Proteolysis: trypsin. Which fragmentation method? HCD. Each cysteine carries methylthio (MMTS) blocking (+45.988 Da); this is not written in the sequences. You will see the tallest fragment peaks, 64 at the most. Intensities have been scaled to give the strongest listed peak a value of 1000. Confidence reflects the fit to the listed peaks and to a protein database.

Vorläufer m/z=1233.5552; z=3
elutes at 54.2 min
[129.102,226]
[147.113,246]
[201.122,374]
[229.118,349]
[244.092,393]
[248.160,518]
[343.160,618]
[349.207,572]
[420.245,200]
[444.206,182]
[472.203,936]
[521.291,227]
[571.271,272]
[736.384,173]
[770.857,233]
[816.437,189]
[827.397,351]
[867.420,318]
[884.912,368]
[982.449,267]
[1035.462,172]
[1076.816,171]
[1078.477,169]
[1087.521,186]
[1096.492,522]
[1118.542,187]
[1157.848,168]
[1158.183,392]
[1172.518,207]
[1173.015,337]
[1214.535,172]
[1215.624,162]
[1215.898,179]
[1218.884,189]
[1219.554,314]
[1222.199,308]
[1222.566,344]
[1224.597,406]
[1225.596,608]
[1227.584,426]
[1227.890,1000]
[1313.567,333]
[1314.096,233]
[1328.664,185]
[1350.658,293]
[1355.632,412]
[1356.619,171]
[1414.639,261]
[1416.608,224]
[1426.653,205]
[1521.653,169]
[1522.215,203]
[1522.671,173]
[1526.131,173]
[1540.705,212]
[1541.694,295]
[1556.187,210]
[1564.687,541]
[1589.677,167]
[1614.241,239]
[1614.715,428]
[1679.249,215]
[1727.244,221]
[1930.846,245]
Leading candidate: DLNEVSSNVDRGQQSGEDDLNAMKNDMSQTATTK
Confidence in the match: firm
Competing matches: nothing close
Modified residues: none
Molecular formula: C145H240N46O63S2
Precursor mass error: +0.2 ppm
Measured neutral mass: 3697.644 Da
Order not shown by the fragments: D1-L2, S6-Q13, Q14-S15, G16-D18, S28-Q29
Interpreted peaks: 147.113 -> y1; 248.160 -> y2; 349.207 -> y3; 420.245 -> y4; 521.291 -> y5; 736.384 -> y7; 867.420 -> y8; 982.449 -> y9; 1096.492 -> y10; 1224.597 -> y11; 1355.632 -> y12; 1426.653 -> y13; 1540.705 -> y14; 770.857 -> y14^2+; 827.397 -> y15^2+; 884.912 -> y16^2+; 1035.462 -> y19^2+; 1564.687 -> y29^2+; 1614.241 -> y30^2+; 229.118 -> b2; 343.160 -> b3; 472.203 -> b4; 571.271 -> b5; 1414.639 -> b13; 1930.846 -> b18; 1172.518 -> b22^2+; 1416.608 -> b26^2+; 1589.677 -> b29^2+; 129.102 -> y1-H2O; 1078.477 -> y10-H2O; 1556.187 -> y29-NH3^2+; 1727.244 -> y32-NH3^2+; 201.122 -> a2; 444.206 -> a4; 1227.890 -> parent-NH3^3+; 244.092 -> internal NE; 1173.015 -> b22^2+ isotope; 1225.596 -> y11 isotope